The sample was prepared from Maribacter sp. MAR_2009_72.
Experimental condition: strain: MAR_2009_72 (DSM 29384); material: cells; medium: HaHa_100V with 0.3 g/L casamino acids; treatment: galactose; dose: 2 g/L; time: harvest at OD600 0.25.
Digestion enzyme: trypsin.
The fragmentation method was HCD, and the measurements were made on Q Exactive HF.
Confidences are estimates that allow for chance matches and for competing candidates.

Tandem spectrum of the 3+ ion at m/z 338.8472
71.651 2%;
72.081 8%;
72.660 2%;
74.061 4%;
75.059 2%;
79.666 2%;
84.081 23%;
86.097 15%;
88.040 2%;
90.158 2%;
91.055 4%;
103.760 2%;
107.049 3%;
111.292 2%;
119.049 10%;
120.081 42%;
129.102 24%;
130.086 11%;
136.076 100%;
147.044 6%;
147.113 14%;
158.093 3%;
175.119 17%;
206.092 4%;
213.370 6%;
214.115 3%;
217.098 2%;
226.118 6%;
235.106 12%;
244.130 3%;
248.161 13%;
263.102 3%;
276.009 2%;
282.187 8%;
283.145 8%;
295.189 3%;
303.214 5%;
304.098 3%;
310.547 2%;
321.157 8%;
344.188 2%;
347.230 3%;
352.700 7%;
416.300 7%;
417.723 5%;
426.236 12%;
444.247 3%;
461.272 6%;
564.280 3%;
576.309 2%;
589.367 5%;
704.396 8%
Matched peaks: imm Y 136.076, imm F 120.081, y1-H2O 129.102, imm K-NH3 84.081, y1 147.113, y2 248.161, int. FD-CO 235.106, y7(2+) 426.236, y1-NH3 130.086, a2 283.145, y6 704.396, imm V 72.081, y6(2+) 352.700, y4 461.272, y5 589.367, y7-NH3(2+) 417.723, y1(2+) 74.061, int. DK 244.130, y5(2+) 295.189, int. FD 263.102, y4-NH3 444.247, y3 347.230, y6-NH3(2+) 344.188, imm D 88.040
Suggested sequence: YFDKNVTK
Match confidence: high
Mods: none; Molecular formula: C47H71N11O14; Error: +1.5 ppm; Share of listed intensity explained: 71%; Bond coverage: 7 of 7; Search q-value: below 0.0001; Protein match: Glutamine synthetase type III (CJ263_02390, A0A223V1E5); Position in protein: 199-206; Precursor neutral mass: 1013.520 Da; Order not shown by the fragments: none